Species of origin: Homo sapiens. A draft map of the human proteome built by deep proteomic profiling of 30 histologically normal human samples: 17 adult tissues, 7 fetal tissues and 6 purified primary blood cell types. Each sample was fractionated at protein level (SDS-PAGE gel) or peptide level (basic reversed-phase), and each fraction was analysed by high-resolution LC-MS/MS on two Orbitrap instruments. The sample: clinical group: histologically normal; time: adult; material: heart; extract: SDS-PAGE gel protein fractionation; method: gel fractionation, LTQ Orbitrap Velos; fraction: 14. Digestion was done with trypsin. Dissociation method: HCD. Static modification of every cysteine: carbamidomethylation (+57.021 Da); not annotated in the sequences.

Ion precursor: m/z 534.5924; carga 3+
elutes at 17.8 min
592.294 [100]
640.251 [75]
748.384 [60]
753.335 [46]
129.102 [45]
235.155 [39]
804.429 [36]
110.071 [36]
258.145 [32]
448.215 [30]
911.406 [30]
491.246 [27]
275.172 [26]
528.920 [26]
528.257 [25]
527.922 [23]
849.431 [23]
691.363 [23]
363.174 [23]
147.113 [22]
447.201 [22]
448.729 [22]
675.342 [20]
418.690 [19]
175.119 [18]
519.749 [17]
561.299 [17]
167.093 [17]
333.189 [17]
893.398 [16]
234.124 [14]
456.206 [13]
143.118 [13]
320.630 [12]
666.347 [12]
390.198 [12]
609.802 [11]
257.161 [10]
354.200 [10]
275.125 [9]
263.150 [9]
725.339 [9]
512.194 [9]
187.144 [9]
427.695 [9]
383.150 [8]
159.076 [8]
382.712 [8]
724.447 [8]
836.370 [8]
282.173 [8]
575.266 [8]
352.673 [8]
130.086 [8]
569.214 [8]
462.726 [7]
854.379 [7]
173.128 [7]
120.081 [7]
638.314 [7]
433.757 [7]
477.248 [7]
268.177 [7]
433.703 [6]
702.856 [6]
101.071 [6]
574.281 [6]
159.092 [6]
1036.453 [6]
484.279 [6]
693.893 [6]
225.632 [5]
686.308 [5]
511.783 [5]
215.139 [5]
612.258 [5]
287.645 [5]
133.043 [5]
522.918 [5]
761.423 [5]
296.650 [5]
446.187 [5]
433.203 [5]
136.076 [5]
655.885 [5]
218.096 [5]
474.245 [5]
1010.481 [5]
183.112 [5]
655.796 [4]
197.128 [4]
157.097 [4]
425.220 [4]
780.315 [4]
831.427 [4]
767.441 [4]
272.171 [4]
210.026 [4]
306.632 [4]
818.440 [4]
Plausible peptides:
#1 [Carbamyl]-MAHEGALTGVTTDQK, 99%
Elemental formula: C65H108N20O25S
Calculated monoisotopic mass: 1600.7515 Da
Share of listed intensity explained: 59%
Source protein: Titin (TTN, Q8WZ42)
Position in protein: 1822-1836
Protein's organism: Homo sapiens
Peak annotations: y1+ (147.113), y2+ (275.172), y3+ (390.198), y4+ (491.246), y5+ (592.294), y5++ (296.650), y6+ (691.363), y7+ (748.384), y8+ (849.431), y8++ (425.220), b3+ (383.150), b4+ (512.194), b5+ (569.214), b6+ (640.251), b6++ (320.630), b7+ (753.335), b8+ (854.379), b8++ (427.695), b9+ (911.406), b9++ (456.206), b10+ (1010.481), y1-H2O+ (129.102), y1-NH3+ (130.086), y2-H2O+ (257.161), y2-NH3+ (258.145), y5-H2O+ (574.281), y5-NH3+ (575.266), y5-H2O++ (287.645), y8-H2O+ (831.427), b8-H2O+ (836.370), b8-H2O++ (418.690), b9-H2O+ (893.398), b9-H2O++ (447.201), a2+ (218.096), a6+ (612.258), a7+ (725.339), precursor-NH3+++ (528.920), GV internal (157.097), TG internal (159.076), LT-CO internal (187.144), LT-H2O internal (197.128), LT internal (215.139), TTDQ internal (446.187), Q immonium (101.071), H immonium (110.071)